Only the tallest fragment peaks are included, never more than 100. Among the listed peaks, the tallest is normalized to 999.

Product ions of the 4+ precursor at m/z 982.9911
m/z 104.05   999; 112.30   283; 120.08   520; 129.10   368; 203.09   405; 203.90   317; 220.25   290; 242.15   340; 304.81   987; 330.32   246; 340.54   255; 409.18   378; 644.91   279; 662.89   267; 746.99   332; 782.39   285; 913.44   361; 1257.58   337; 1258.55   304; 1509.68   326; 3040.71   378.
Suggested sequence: NKSPLLVGLGDTFNVVASDAMAMLQVTNEYVELM[Oxidation]DK
Match confidence: uncertain, 60%
Lower-ranked matches: none found
Assignments: {"immonium M": 104.05, "immonium F": 120.08, "y(1)-H2O": 129.10, "y(3)": 409.18, "y(7)": 913.44, "y(10)": 1257.58}

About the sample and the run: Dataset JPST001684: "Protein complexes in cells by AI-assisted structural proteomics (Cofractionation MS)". The sample derives from Bacillus subtilis subsp. subtilis str. 168. Experimental condition: strain: 168. Proteins were digested with trypsin. Which instrument? Q Exactive.